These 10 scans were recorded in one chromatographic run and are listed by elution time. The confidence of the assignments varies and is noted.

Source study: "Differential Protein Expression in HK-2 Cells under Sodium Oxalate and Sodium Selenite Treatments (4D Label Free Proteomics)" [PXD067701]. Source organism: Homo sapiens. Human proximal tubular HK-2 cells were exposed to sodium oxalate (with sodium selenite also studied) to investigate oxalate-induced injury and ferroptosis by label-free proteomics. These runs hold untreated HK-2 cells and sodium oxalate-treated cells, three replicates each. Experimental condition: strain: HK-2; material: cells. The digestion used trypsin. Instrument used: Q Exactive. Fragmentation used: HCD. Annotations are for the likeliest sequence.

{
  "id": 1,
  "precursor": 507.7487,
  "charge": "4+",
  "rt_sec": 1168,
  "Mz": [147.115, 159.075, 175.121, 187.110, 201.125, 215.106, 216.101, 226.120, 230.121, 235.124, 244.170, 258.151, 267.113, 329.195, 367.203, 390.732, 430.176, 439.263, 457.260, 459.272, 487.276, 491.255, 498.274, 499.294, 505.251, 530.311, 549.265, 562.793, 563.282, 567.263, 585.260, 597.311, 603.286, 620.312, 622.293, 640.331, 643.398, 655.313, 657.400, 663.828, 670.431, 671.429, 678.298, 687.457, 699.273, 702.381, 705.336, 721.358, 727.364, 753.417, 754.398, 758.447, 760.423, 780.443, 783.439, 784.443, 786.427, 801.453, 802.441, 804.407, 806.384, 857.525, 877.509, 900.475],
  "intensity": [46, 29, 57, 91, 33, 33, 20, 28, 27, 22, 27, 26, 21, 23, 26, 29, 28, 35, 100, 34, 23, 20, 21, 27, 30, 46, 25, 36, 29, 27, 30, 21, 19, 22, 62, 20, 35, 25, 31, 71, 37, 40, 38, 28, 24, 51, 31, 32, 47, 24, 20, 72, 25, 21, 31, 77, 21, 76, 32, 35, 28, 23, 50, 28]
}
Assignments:
175.12,y(1) +R
459.27,y(4) +NIG
530.31,y(5) +A
643.40,y(6) +I
390.73,y(7)++ +H
877.51,y(8) +P
439.26,y(8)++
562.79,y(10)++ +C(cam)S
620.31,y(11)++ +D
663.83,y(12)++ +S
258.15,b(2) +EK
655.31,y(12)-NH3++
585.26,b(5)-H2O
Top hit: EKDETVSDC(cam)SPHIANIGR [0.90]
Molecular formula: C82H134N26O32S | Backbone bonds with an ion: 10 of 17 | Specificity: one end was not made by the enzyme

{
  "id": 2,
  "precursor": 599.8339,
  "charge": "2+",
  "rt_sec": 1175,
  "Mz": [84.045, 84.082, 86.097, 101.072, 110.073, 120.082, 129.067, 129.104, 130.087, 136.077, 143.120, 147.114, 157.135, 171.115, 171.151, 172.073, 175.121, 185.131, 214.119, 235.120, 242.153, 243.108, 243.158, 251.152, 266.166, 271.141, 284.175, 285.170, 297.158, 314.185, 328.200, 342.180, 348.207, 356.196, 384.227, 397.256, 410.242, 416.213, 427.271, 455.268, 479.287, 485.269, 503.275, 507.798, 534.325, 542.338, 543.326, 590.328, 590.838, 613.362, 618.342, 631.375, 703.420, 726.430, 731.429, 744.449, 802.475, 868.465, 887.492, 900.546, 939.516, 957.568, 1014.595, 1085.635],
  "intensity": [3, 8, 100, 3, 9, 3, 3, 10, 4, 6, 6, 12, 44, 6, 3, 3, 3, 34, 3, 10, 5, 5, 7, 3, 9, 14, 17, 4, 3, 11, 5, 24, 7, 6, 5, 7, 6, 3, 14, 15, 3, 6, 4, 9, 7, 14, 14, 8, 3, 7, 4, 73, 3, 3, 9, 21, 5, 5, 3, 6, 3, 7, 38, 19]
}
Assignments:
147.11,y(1) +K
542.34,y(5)
171.12,b(2) +VA
342.18,b(4) +GN
455.27,b(5) +I
129.10,y(1)-H2O
130.09,y(1)-NH3
427.27,y(4)-H2O
143.12,a(2)
314.19,a(4)
356.20,internal AGNI
84.05,imm(Q-NH3)
84.08,imm(K-NH3)
86.10,imm(L/I)
101.07,imm(Q)
Top hit: VAGNISDPGLQK [0.50]; alternatively another sequence or form [0.50]

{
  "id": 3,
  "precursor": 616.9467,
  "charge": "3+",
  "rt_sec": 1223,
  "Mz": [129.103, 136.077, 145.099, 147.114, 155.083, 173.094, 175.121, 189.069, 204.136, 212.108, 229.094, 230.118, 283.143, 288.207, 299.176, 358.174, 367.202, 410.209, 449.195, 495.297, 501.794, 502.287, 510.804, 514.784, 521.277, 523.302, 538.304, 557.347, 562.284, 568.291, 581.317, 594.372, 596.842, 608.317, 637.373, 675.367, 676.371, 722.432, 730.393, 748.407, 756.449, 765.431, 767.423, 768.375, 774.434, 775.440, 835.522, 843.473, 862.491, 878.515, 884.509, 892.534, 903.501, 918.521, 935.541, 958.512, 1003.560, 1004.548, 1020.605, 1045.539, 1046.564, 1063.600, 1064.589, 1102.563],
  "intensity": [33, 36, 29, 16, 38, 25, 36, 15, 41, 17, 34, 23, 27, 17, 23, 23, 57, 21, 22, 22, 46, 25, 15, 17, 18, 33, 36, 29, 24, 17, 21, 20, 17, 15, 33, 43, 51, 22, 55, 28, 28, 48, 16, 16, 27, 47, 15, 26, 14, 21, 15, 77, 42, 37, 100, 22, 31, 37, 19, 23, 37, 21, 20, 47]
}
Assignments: no ion series assigned
Top hit: unidentified

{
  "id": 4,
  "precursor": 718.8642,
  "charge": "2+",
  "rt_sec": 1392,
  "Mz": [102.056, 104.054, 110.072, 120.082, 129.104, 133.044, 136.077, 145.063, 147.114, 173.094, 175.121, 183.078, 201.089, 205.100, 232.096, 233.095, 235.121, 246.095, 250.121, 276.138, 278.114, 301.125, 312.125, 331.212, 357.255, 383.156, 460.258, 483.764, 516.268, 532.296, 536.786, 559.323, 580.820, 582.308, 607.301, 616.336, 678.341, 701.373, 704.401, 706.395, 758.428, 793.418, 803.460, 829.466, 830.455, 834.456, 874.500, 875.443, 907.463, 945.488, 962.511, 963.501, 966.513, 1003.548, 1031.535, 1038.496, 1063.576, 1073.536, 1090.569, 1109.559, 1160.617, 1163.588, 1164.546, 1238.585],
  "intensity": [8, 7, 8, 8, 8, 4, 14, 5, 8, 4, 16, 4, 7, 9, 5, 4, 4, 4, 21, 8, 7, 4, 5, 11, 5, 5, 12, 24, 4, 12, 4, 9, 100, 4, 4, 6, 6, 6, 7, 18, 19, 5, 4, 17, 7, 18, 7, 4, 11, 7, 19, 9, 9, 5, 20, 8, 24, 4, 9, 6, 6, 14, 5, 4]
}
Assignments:
175.12,y(1) +R
331.21,y(3) +GV
460.26,y(4) +E
559.32,y(5) +V
706.40,y(6) +F
834.46,y(7) +Q
962.51,y(8) +Q
1090.57,y(9) +Q
246.10,b(3) +MGG
945.49,y(8)-NH3
1073.54,y(9)-NH3
536.79,y(9)-H2O++
102.06,imm(E)
104.05,imm(M)
120.08,imm(F)
Top hit: MGGTQQQFVEGVR [0.99]
Molecular formula: C60H97N19O20S | Backbone bonds with an ion: 9 of 12 | Specificity: one end was not made by the enzyme

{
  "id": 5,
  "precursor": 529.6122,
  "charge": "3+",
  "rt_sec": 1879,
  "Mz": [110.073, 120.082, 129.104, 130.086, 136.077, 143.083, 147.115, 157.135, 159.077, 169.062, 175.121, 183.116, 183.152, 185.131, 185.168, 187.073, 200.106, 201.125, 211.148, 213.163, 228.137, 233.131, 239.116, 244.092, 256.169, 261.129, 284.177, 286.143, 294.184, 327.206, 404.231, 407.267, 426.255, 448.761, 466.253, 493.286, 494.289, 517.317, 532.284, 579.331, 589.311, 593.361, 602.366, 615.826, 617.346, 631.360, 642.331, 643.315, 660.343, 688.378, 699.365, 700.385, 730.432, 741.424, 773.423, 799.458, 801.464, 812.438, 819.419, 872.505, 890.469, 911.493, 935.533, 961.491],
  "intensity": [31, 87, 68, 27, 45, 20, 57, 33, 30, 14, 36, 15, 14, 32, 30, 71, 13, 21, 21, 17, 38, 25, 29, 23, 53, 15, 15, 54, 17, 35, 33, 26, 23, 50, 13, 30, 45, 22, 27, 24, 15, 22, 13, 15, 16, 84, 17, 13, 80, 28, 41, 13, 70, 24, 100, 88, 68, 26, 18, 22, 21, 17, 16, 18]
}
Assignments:
147.12,y(1) +K
284.18,y(2) +H
617.35,y(5) +YGL
688.38,y(6) +A
819.42,y(7) +M
890.47,y(8) +A
961.49,y(9) +A
615.83,y(12)++ +PTA
228.14,b(2) +IN
129.10,y(1)-H2O
130.09,y(1)-NH3
110.07,imm(H)
136.08,imm(Y)
Top hit: INEPTAAAMAYGLHK [0.99]
Molecular formula: C70H111N19O21S | Backbone bonds with an ion: 9 of 14 | Specificity: one end was not made by the enzyme

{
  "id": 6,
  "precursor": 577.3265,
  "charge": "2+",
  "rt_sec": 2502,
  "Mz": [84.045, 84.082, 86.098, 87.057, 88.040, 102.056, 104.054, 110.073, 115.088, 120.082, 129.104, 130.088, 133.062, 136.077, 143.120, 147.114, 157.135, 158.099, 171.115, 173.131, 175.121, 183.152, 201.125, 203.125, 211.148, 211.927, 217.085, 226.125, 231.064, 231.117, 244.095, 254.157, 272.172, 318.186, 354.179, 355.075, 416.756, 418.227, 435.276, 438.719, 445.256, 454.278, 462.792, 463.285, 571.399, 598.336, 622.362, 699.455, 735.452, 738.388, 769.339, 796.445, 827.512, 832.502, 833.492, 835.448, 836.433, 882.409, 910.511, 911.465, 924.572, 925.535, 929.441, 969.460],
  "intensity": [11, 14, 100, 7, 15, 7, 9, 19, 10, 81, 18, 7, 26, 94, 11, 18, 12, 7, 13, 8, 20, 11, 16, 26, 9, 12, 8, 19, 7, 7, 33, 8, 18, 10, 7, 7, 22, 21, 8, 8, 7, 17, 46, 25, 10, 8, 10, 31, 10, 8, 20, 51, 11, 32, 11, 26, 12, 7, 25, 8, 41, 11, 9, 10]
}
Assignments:
147.11,y(1) +K
622.36,y(6)
735.45,y(7) +L
832.50,y(8) +P
416.76,y(8)++
129.10,y(1)-H2O
130.09,y(1)-NH3
201.13,y(2)-NH3
84.08,imm(K-NH3)
86.10,imm(L/I)
136.08,imm(Y)
Top hit: TGYPLAYVAAK [0.70]; alternatively another sequence or form [0.30]

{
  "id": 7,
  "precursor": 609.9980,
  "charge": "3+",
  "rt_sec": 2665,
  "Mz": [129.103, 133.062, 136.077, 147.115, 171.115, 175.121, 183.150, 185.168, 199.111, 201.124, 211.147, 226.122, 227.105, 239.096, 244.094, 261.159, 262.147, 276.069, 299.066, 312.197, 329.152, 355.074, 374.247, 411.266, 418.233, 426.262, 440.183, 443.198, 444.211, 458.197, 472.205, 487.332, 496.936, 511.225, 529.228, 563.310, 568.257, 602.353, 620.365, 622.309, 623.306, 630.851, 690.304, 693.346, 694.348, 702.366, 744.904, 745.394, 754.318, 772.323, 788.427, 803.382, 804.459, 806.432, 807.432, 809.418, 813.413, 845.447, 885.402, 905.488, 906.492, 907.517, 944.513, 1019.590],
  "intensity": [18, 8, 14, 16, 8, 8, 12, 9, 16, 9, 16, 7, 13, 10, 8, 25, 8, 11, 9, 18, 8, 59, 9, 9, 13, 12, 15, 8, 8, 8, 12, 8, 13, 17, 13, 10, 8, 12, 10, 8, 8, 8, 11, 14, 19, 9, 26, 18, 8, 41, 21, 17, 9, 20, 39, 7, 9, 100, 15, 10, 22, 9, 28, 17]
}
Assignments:
175.12,y(1) +R
563.31,y(5)
804.46,y(7) +QL
630.85,y(12)++
744.90,y(14)++ +PM
496.94,y(14)+++
809.42,y(15)++ +E
211.15,b(2) +LP
693.35,b(13)-NH3++
183.15,a(2)
312.20,a(3)
Top hit: LPEPMGTANIQLHGPPR [0.80]; alternatively another sequence or form [0.20]

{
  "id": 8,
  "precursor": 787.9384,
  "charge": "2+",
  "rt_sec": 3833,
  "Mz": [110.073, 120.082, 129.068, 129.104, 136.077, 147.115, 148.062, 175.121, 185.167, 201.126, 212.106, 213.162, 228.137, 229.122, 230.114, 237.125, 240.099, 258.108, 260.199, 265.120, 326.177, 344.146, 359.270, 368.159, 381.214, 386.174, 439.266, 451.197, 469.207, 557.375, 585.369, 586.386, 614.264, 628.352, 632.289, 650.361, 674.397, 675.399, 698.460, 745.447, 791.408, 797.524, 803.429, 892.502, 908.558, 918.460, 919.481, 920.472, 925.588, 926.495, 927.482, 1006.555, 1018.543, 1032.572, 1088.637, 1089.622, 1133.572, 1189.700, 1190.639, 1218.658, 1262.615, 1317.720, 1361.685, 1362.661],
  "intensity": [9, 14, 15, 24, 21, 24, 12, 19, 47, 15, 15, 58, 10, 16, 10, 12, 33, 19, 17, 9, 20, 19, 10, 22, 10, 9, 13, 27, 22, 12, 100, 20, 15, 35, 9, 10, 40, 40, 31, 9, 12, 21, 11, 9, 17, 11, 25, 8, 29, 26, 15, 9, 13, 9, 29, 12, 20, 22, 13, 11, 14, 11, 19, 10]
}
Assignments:
147.12,y(1) +K
260.20,y(2) +I
359.27,y(3) +V
585.37,y(5) +PE
698.46,y(6) +I
797.52,y(7) +V
925.59,y(8) +Q
1088.64,y(9) +Y
1189.70,y(10) +T
258.11,b(2) +EQ
386.17,b(3) +Q
129.10,y(1)-H2O
908.56,y(8)-NH3
650.36,y(11)-H2O++
240.10,b(2)-H2O
368.16,b(3)-H2O
469.21,b(4)-H2O
230.11,a(2)
326.18,internal PEV
136.08,imm(Y)
Top hit: EQQTYQVIPEVIK [0.99]
Molecular formula: C71H115N17O23 | Backbone bonds with an ion: 10 of 12 | Specificity: one end was not made by the enzyme

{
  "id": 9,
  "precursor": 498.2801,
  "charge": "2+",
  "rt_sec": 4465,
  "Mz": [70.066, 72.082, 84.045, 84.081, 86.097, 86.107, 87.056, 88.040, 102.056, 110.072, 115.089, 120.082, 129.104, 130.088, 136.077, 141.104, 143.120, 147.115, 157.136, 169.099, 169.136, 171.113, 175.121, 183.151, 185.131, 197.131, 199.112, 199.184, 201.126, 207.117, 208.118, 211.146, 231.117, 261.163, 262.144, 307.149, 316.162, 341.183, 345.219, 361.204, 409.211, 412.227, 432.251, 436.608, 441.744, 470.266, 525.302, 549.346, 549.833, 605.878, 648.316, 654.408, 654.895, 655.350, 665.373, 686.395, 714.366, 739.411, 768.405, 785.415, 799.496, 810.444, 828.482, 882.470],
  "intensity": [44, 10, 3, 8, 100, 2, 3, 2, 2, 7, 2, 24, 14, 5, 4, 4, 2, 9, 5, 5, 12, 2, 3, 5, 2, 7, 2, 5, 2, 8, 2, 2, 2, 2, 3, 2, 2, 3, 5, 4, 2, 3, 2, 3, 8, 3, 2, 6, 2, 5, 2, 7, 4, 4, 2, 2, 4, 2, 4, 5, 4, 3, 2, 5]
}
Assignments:
147.12,y(1) +K
307.15,y(2) +C(cam)
714.37,y(5) +FFL
785.42,y(6) +A
882.47,y(7) +P
441.74,y(7)++
211.15,b(2) +IP
129.10,y(1)-H2O
130.09,y(1)-NH3
183.15,a(2)
141.10,internal PA-CO
169.10,internal PA
261.16,internal FL
70.07,imm(P)
84.08,imm(K-NH3)
86.10,imm(L/I)
120.08,imm(F)
Top hit: IPAFFLC(cam)K [0.65]; alternatively another sequence or form [0.35]

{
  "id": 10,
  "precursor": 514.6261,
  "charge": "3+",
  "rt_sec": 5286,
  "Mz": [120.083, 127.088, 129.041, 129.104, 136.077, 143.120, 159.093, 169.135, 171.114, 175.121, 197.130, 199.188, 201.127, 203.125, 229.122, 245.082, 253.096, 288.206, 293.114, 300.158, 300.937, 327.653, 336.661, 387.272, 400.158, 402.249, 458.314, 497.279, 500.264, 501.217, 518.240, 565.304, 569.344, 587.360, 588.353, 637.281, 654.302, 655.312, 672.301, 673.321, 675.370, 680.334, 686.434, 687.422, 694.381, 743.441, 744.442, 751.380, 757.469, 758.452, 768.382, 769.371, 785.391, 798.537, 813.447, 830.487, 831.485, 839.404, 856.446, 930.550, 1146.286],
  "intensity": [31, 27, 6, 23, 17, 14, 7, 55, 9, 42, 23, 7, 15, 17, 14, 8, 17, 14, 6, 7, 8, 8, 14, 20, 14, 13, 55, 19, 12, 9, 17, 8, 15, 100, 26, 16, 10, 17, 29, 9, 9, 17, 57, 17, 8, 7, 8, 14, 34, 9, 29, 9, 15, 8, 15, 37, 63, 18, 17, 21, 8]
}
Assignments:
175.12,y(1) +R
288.21,y(2) +L
387.27,y(3) +V
458.31,y(4) +A
587.36,y(5) +E
686.43,y(6) +V
757.47,y(7) +A
253.10,b(2) +DH
400.16,b(3) +F
501.22,b(4) +T
672.30,b(5) +K(carb)
336.66,b(5)++
785.39,b(6) +L
856.45,b(7) +A
569.34,y(5)-H2O
654.30,b(5)-H2O
327.65,b(5)-H2O++
768.38,b(6)-NH3
839.40,b(7)-NH3
675.37,b(12)-H2O++
143.12,internal AV-CO
171.11,internal AV
201.13,internal VE-CO
229.12,internal VE
300.16,internal AVE
120.08,imm(F)
Top hit: DHFTK(carb)LAVEAVLR [0.90]
Molecular formula: C69H112N20O20 | Backbone bonds with an ion: 11 of 12